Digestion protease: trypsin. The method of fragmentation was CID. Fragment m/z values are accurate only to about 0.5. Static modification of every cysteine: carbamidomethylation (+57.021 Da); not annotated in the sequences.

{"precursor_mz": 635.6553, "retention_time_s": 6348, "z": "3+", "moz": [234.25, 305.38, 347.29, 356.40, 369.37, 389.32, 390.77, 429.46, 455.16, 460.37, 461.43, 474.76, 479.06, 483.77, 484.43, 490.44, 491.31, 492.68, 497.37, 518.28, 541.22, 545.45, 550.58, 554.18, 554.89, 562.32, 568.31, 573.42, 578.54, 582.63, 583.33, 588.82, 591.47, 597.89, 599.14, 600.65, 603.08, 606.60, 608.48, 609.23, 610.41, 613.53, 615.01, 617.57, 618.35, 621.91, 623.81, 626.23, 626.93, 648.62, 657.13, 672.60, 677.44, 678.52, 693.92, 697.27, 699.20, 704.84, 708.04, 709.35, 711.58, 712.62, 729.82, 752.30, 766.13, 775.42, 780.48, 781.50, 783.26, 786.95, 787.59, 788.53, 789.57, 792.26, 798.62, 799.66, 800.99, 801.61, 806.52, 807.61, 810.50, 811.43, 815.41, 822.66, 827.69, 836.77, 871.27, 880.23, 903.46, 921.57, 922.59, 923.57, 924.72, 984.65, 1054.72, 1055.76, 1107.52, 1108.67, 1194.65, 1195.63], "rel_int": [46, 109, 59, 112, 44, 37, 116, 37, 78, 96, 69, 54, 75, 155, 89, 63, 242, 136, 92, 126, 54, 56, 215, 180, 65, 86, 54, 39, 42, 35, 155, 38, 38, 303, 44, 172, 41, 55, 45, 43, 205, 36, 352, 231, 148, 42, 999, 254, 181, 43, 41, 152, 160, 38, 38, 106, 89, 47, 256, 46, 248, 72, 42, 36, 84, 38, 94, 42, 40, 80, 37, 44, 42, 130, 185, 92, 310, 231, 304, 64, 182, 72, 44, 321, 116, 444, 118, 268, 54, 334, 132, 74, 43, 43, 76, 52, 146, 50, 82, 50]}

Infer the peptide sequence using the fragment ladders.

Precursor m/z 635.6553 at 3+ works out to 1903.944 Da neutral mass.

y ions in order from the C-terminus, measured from water plus a proton (19.018):
y2 234.25: +215.23 = a gap, perhaps K/Q + S, or N + T
y3 305.38: +71.13 = A
y4 491.31: +185.93 = W
y5 562.32: +71.01 = A
y6 677.44: +115.12 = D
y7 806.52: +129.08 = E
y8 921.57: +115.05 = D
y9 1107.52: +185.95 = W
y10 1194.65: +87.13 = S
End of the y ladder to MH+: 710.30 = an open gap

b series from the N-terminal end, starting value H+ (1.007):
b? 369.37: +368.36 = an open gap
b? 497.37: +128.00 = K/Q
b? 610.41: +113.04 = L/I
b? 711.58: +101.17 = T
b? 798.62: +87.04 = S
b? 984.65: +186.03 = W

These steps get as far as (368.36 Da)(K/Q)LTSWDEDAWA(215.23 Da), leaving the gaps open. Leu and Ile weigh the same, so both are written L.

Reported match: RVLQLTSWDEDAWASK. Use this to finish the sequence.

RVL accounts for the 368.36 gap (calc. 368.254).
SK accounts for the 215.23 gap (calc. 215.127).
Whole peptide: calculated 1903.943 Da, measured 1903.944.

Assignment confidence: very high
Fragment assignments: y2 (234.25); y3 (305.38); y4 (491.31); y5 (562.32); y6 (677.44); y7 (806.52); y8 (921.57); y9 (1107.52); y10 (1194.65); y10++ (597.89); b3 (369.37); b4 (497.37); b5 (610.41); b6 (711.58); b6++ (356.40); b7 (798.62); b8 (984.65); b9++ (550.58); b10++ (615.01); b11++ (672.60); b12++ (708.04); b13++ (800.99); b14++ (836.77); b15++ (880.23); y7-H2O (788.53); y8-H2O (903.46); b12-H2O++ (699.20); b14-H2O++ (827.69); b15-H2O++ (871.27); y6 iso1 (678.52); b6 iso1 (712.62); b7 iso1 (799.66); y7 iso1 (807.61); y8 iso1 (922.59); y9 iso1 (1108.67); y10 iso1 (1195.63)